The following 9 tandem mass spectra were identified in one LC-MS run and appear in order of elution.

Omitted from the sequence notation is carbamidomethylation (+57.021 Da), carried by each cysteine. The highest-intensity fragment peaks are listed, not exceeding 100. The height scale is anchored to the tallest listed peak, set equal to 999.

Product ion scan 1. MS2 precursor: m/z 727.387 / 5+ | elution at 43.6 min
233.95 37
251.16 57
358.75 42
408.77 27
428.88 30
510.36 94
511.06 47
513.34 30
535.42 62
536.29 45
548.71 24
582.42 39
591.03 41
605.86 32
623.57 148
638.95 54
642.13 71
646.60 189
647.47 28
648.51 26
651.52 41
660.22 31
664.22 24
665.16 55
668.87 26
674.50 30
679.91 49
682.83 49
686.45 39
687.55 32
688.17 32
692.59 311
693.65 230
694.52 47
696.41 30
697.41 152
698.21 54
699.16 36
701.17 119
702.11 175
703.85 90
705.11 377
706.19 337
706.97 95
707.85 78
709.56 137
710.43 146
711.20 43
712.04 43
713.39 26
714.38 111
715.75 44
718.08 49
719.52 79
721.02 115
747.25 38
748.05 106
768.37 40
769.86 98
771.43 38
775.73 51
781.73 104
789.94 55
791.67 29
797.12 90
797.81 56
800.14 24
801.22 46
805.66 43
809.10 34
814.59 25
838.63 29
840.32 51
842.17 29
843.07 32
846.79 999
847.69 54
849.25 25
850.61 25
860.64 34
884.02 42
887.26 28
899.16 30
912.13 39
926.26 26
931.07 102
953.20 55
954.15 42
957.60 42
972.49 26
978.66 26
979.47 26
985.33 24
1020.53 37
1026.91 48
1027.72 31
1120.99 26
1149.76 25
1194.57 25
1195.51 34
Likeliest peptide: LHNLNQESDLKTPGPKPGPAPPVPENELKPGFSK (confidence 0.90)
Modifications: none
Chemical formula: C163H258N44O50
Monoisotopic mass: 3631.8998 Da
Explained peaks: 251.16 (b2), 510.36 (y9 2+), 535.42 (y5), 623.57 (y11 2+), 697.41 (b12 2+), 769.86 (y14 2+), 797.12 (b23 3+), 931.07 (y18 2+)

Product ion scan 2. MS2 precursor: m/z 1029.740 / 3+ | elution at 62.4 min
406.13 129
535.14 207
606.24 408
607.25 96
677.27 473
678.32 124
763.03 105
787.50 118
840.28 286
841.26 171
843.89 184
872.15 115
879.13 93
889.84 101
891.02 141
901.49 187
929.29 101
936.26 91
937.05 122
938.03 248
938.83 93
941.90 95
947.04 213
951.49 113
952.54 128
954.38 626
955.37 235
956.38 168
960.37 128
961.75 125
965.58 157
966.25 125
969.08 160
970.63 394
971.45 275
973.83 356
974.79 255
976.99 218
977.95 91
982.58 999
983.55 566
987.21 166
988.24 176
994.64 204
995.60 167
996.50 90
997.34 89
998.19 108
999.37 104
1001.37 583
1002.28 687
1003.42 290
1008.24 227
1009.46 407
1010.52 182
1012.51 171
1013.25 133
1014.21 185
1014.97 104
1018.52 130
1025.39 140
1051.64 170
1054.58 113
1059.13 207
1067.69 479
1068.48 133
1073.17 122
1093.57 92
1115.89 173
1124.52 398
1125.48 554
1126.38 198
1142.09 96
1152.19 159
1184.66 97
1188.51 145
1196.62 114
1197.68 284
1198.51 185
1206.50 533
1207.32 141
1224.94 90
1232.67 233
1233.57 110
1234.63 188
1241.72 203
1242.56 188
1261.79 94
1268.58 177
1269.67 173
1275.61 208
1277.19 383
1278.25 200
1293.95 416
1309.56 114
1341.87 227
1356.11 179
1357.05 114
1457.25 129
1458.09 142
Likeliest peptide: YDVCSCSDSRDCLCNAVANYAAECAR (confidence 0.99)
Modifications: only the fixed ones
Chemical formula: C120H187N39O47S5
Monoisotopic mass: 3086.2045 Da
Explained peaks: 406.13 (y3), 535.14 (y4), 606.24 (y5), 607.25 (y5 iso1), 677.27 (y6), 678.32 (y6 iso1), 840.28 (y7), 841.26 (y7 iso1), 872.15 (y15 2+ or b7), 889.84 (b14 2+), 929.29 (y16 2+), 947.04 (b15 2+), 954.38 (y8), 955.37 (y8 iso1), 982.58 (b16 2+), 987.21 (b8), 1025.39 (y9), 1067.69 (b18 2+), 1124.52 (y10), 1152.19 (y20 2+), 1241.72 (b21 2+), 1275.61 (y22 2+), 1277.19 (b22 2+), 1309.56 (y12), 1457.25 (b25 2+)

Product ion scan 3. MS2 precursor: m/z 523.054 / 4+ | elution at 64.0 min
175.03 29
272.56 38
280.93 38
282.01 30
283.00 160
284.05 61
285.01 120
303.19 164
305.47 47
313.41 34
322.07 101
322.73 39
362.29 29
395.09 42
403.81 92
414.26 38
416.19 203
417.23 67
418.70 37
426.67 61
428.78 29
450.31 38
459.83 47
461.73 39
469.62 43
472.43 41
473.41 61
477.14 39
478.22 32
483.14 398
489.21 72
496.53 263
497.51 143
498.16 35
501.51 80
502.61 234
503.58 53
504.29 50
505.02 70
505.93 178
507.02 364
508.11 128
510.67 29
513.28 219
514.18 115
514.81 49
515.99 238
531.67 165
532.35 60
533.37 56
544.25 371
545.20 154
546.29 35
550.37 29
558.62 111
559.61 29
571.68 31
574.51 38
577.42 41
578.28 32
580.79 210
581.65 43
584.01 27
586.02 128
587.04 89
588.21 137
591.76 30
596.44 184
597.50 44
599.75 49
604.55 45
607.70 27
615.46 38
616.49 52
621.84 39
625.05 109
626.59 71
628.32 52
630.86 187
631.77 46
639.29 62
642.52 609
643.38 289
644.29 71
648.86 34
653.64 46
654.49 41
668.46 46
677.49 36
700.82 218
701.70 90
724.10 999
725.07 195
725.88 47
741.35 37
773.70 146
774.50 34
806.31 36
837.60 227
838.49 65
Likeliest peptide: RELIYRLPEIYVQLQR (confidence 0.99)
Modifications: none
Chemical formula: C96H157N27O25
Monoisotopic mass: 2088.1844 Da
Explained peaks: 175.03 (y1), 303.19 (y2), 403.81 (y6 2+), 416.19 (y3), 417.23 (y3 iso1), 483.14 (b11 3+), 515.99 (y8-H2O 2+ or b12 3+), 544.25 (y4), 545.20 (y4 iso1), 586.02 (b9 2+), 642.52 (b10 2+), 724.10 (b11 2+), 773.70 (b12 2+)

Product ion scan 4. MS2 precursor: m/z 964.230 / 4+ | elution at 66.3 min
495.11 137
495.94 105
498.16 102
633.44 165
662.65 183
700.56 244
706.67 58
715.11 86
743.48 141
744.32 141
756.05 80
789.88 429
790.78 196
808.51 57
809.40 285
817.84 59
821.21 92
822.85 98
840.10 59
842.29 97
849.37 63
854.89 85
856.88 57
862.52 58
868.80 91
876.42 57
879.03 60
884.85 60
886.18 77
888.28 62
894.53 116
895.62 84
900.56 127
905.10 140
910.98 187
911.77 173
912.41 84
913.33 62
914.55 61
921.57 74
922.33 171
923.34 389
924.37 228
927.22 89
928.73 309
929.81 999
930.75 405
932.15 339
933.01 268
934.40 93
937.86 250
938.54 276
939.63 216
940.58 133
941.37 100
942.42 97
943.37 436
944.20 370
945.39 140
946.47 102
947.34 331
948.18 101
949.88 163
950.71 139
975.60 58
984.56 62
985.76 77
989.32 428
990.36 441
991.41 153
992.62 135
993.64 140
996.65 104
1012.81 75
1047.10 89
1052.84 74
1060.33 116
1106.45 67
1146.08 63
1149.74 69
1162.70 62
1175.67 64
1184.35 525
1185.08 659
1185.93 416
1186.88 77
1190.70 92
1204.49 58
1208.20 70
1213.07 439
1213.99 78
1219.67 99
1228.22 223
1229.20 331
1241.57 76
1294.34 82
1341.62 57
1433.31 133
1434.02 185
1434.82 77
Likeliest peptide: NQNLVGFKLPELSEAAEQDKGVSPELAPAAEEEESK (confidence 0.85)
Modifications: none
Chemical formula: C166H265N43O62
Monoisotopic mass: 3852.8905 Da
Explained peaks: 700.56 (y13 2+), 821.21 (y7 or b15 2+), 886.18 (y17 2+), 932.15 (b26 3+), 943.37 (y18 2+), 989.32 (y9), 996.65 (b9-H2O), 1060.33 (y10), 1185.08 (b22 2+), 1228.22 (b23 2+), 1433.31 (b27 2+)

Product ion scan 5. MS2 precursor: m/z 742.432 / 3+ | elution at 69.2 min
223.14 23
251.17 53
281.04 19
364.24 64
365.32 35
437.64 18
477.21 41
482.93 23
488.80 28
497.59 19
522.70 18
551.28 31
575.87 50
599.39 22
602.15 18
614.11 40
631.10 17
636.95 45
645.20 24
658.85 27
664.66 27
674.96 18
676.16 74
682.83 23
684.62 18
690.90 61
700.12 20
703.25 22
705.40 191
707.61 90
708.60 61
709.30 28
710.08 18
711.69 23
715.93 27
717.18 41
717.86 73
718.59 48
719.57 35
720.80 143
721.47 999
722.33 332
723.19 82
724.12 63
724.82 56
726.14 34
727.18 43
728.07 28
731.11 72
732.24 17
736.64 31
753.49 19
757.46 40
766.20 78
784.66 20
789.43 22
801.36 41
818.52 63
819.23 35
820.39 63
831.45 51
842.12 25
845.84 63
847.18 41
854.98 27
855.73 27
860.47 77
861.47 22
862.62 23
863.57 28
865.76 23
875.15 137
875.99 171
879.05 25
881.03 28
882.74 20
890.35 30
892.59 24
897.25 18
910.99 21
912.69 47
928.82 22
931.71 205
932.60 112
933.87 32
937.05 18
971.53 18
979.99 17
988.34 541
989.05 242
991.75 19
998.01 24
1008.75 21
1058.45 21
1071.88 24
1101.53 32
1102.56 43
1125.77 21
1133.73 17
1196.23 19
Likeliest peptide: IHLISMQSTIPYALRIQLK (confidence 0.99)
Modifications: none
Chemical formula: C102H173N27O26S
Monoisotopic mass: 2224.2766 Da
Explained peaks: 223.14 (a2), 251.17 (b2), 364.24 (b3), 477.21 (b4), 875.15 (y15 2+), 931.71 (y16 2+), 988.34 (y17 2+), 1101.53 (y9)

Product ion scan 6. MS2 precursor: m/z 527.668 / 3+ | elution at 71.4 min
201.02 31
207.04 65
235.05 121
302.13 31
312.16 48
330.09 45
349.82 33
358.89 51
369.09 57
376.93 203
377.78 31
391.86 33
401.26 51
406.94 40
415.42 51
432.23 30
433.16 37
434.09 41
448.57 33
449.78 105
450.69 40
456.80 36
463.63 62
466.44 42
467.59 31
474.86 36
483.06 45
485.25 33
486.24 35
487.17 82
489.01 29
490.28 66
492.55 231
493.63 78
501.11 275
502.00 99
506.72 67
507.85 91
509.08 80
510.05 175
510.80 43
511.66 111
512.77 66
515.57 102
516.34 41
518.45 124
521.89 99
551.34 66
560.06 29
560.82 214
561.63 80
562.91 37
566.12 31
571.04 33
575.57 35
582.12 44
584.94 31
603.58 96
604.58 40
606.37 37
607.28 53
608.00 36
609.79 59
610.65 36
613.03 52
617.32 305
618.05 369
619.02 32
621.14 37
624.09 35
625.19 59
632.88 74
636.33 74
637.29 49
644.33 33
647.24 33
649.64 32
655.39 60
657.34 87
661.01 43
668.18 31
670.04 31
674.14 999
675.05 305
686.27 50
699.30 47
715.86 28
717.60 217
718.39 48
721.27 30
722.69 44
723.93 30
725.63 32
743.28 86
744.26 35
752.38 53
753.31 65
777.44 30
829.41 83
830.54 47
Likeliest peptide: FSIIVRLPPLIGQK (confidence 0.99)
Modifications: none
Chemical formula: C76H129N19O17
Monoisotopic mass: 1579.9814 Da
Explained peaks: 235.05 (b2), 376.93 (y7 2+), 449.78 (y12 3+), 511.66 (y9 2+), 521.89 (p-H2O 3+), 560.82 (y10 2+), 617.32 (y11 2+), 655.39 (y6), 674.14 (y12 2+), 717.60 (y13 2+), 752.38 (y7), 829.41 (b7), 830.54 (b7 iso1)

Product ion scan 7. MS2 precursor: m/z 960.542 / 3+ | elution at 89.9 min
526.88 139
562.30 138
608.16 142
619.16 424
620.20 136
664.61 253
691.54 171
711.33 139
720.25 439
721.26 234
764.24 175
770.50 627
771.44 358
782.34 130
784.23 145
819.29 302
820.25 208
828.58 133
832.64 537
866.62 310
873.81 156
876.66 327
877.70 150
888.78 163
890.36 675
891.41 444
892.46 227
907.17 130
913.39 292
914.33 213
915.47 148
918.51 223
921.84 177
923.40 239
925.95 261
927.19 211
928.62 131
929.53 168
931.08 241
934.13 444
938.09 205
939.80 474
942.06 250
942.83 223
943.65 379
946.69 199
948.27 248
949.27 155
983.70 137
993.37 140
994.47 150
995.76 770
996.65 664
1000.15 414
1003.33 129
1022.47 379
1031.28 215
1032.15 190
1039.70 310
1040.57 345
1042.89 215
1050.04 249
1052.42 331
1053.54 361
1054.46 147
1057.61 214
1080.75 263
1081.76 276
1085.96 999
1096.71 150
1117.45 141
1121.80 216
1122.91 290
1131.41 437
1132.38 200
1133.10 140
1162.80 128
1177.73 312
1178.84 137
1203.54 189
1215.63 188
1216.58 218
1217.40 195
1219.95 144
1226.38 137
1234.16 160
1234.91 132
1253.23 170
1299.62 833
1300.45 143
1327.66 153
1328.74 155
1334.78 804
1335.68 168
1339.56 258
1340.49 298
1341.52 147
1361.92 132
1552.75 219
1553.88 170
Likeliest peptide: VISIINAALTDIEKAPLNIAVTGETGAGK (confidence 0.99)
Modifications: none
Chemical formula: C127H219N33O42
Monoisotopic mass: 2878.6015 Da
Explained peaks: 562.30 (y6), 619.16 (y7), 620.20 (y7 iso1), 664.61 (y14 2+), 711.33 (b7), 720.25 (y8), 721.26 (y8 iso1), 764.24 (y16 2+ or b8-H2O), 782.34 (b8), 819.29 (y9), 828.58 (y17 2+), 890.36 (y10), 891.41 (y10 iso1), 995.76 (b19 2+), 1003.33 (y11), 1031.28 (b20 2+), 1080.75 (b21 2+), 1117.45 (y12), 1131.41 (b22 2+), 1177.73 (y24 2+), 1234.16 (y25 2+), 1327.66 (y14), 1328.74 (y14 iso1), 1552.75 (b15), 1553.88 (b15 iso1)

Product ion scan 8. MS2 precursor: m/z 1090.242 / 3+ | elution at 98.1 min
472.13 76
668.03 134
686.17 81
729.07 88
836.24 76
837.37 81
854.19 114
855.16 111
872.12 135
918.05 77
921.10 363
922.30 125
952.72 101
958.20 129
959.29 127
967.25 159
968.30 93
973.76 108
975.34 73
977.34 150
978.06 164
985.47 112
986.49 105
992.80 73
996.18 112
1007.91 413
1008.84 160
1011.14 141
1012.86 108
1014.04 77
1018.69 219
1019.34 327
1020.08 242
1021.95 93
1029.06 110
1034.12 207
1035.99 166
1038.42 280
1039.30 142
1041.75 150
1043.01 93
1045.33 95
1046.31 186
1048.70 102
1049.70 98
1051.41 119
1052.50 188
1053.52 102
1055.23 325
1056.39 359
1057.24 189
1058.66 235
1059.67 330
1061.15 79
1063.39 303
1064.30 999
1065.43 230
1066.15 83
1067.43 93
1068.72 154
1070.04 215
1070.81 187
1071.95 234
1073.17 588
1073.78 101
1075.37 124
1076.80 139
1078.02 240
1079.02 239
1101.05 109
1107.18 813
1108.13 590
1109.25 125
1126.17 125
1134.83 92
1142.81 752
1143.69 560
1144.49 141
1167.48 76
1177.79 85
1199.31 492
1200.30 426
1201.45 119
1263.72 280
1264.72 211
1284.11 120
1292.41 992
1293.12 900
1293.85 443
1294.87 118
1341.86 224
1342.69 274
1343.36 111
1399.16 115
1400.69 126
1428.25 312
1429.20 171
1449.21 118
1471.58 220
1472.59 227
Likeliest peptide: LTLSGDVGELASGDLGLDDLDAALNNLEVKLK (confidence 0.90)
Modifications: none
Chemical formula: C141H238N36O52
Monoisotopic mass: 3267.7086 Da
Explained peaks: 472.13 (b5), 686.17 (b7), 836.24 (y15 2+), 854.19 (b9-H2O), 872.12 (b9), 921.10 (y17 2+), 967.25 (b10-H2O), 968.30 (b10-H2O iso1), 977.34 (y18 2+), 985.47 (b10), 1029.06 (b21 2+), 1038.42 (b11-H2O), 1039.30 (b11-H2O iso1), 1052.50 (y9-H2O or y31 3+), 1056.39 (b11), 1057.24 (b11 iso1), 1063.39 (y20 2+), 1064.30 (b22 2+), 1107.18 (y21 2+), 1142.81 (y22 2+), 1199.31 (y23 2+), 1263.72 (y24 2+), 1292.41 (y25 2+), 1341.86 (y26 2+), 1399.16 (y27 2+)

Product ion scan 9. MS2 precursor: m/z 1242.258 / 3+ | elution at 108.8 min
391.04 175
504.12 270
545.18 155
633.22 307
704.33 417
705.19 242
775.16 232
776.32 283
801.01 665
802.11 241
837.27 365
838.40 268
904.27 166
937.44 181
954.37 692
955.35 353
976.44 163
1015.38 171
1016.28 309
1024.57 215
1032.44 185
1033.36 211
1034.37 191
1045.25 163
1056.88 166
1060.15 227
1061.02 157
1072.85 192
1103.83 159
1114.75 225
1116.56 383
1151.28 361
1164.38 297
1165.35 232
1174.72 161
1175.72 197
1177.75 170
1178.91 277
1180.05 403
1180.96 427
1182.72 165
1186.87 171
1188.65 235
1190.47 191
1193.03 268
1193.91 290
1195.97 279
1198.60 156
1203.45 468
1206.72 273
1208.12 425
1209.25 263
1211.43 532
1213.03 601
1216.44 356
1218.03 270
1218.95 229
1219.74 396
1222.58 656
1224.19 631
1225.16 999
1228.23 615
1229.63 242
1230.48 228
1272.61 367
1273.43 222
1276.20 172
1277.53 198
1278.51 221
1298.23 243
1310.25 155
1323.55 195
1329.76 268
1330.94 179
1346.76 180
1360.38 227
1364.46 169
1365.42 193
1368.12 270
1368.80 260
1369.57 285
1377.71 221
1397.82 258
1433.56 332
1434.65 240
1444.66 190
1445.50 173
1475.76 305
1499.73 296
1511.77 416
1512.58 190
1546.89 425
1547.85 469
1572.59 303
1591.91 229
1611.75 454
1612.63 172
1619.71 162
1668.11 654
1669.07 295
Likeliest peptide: ISAPPEELPEEQLGEEDLAALESLMEEAAELDEK (confidence 0.90)
Modifications: none
Chemical formula: C159H254N36O64S
Monoisotopic mass: 3723.7448 Da
Explained peaks: 391.04 (y3), 504.12 (y4), 633.22 (y5), 704.33 (y6), 705.19 (y6 iso1), 837.27 (b8), 904.27 (y8), 1015.38 (y9-H2O or b19-H2O 2+), 1024.57 (b19 2+), 1033.36 (y9), 1060.15 (b20 2+), 1116.56 (b21 2+), 1164.38 (y10), 1165.35 (y10 iso1), 1180.96 (b22 2+), 1203.45 (y22 2+), 1277.53 (y11), 1346.76 (b25 2+ or y12-H2O), 1364.46 (y12), 1433.56 (b13), 1434.65 (b13 iso1), 1444.66 (y26 2+), 1475.76 (b27 2+), 1546.89 (b29 2+), 1611.75 (b30 2+), 1619.71 (b15), 1668.11 (b31 2+)

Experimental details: Protein cleavage by trypsin. Note that fragmentation was by CID. Low-resolution MS/MS; allow 0.5 m/z on fragment masses.